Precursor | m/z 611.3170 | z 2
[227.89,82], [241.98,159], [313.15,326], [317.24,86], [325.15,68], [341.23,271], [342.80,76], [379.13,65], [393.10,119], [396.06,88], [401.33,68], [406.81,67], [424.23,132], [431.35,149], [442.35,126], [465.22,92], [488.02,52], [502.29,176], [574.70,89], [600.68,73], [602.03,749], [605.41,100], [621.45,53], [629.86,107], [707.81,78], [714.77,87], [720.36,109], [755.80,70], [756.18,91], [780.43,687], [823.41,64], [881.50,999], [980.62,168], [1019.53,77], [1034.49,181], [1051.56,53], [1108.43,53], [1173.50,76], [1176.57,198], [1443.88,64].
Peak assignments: 317.24 = y3+ +IGK; 431.35 = y4+ +N; 502.29 = y5+ +A; 780.43 = y7+ +YD; 881.50 = y8+ +T; 980.62 = y9+ +V; 1051.56 = y10+ +A; 341.23 = b4+; 442.35 = b5+ +T; 605.41 = b6+ +Y; 720.36 = b7+ +D; 1034.49 = y10-NH3+; 424.23 = b5-H2O+; 602.03 = p-H2O++
Putative peptide: IGAVTYDANIGK
Probability correct: 99%
Alternatives: n/a
Molecular formula: C54H88N14O18
Monoisotopic mass: 1220.6401 Da
Precursor error: -16.9 ppm
Bond coverage: 8 of 11
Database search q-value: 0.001
Protein: Cadherin domain-containing protein, DUF4347 (dnm_038860, A0A975BLU0)
Organism: Desulfonema magnum
Measured neutral mass: 1220.619 Da
Stretches of unproven order: I1-G2, I10-K12

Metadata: The sample originates from Desulfonema magnum str. Montpellier. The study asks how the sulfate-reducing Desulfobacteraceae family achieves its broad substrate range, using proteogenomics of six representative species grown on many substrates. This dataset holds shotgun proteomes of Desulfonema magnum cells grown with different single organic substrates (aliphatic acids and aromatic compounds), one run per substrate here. Conditions of this sample: material: cells; medium: 3-phenylpropanoate; extract: whole-cell lysate, in-solution tryptic digest (shotgun). enzyme=trypsin. Instrument | Bruker Daltonics amaZon series. MS2 resolution: low (0.5 m/z tolerance).